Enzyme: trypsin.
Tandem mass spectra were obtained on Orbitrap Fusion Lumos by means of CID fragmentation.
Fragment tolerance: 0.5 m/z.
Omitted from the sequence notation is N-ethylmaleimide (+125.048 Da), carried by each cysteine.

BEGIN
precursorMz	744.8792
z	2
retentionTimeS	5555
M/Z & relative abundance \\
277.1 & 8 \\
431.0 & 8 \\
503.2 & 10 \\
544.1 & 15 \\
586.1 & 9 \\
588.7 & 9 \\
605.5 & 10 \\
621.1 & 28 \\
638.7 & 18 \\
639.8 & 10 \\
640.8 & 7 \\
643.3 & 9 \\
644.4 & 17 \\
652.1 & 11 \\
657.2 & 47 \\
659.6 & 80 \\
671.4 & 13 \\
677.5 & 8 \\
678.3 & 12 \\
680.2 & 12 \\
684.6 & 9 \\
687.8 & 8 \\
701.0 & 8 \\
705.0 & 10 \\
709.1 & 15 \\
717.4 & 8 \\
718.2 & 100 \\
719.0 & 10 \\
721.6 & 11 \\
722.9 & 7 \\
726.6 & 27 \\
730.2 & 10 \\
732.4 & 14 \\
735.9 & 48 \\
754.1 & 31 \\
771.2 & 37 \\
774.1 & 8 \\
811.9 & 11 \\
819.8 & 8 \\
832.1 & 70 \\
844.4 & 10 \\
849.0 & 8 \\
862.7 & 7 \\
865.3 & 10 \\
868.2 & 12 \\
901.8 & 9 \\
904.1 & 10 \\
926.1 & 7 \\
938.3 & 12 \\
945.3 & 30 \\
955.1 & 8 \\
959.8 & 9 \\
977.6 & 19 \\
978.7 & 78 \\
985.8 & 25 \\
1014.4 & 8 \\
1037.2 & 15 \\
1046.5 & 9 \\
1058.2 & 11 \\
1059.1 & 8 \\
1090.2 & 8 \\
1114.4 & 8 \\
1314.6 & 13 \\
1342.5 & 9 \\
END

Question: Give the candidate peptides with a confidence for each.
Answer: GMEIILNPSPFDR (secure)

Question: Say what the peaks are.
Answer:
b4: 431.0
b5: 544.1
y10²⁺: 586.1
y5: 621.1
b6: 657.2
y6: 718.2
prec-H2O²⁺: 735.9
b7: 771.2
y7: 832.1
b8: 868.2
b9-NH3: 938.3
y8: 945.3

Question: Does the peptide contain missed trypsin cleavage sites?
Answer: None present.